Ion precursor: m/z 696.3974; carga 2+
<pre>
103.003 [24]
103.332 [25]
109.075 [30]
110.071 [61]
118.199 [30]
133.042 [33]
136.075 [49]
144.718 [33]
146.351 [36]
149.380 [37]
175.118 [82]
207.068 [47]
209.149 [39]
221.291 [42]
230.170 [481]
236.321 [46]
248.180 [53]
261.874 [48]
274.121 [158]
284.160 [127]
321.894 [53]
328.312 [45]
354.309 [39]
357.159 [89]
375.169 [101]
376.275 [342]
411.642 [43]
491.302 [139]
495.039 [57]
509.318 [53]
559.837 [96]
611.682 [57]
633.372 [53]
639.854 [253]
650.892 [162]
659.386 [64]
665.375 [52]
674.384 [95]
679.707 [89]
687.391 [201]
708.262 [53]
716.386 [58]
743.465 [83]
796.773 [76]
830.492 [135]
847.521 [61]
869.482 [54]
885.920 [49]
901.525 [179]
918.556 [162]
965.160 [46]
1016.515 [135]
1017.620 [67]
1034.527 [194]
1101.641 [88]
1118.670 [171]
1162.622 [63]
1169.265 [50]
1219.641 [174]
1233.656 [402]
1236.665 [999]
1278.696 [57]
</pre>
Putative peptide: LC[+57.0215]TVASLRDK[+229.1629]
Confidence: 99%
Next best: none found
Monoisotopic mass: 1390.7805 Da
Mass error: -0.2 ppm
From protein: Albumin (ALB, P49064)
Position in protein: 98-107
Organism: Felis catus
Neutral mass: 1390.780 Da
Stretches of unproven order: S6-R8
Interpreted peaks:
- 376.275: y1
- 491.302: y2
- 847.521: y5
- 918.556: y6
- 1017.620: y7
- 509.318: y7++
- 1118.670: y8
- 559.837: y8++
- 1278.696: y9
- 639.854: y9++
- 274.121: b2
- 375.169: b3
- 1016.515: b9
- 743.465: y4-NH3
- 830.492: y5-NH3
- 901.525: y6-NH3
- 1101.641: y8-NH3
- 357.159: b3-H2O
- 687.391: parent-H2O++
- 133.042: immonium C(cam)
- 230.170: cleaved tag

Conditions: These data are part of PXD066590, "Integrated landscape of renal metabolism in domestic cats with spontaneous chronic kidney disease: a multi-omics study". Taxon: Felis catus. Conditions of this sample: material: kidney medulla. The digesting enzyme was trypsin. The instrument was Orbitrap Fusion Lumos.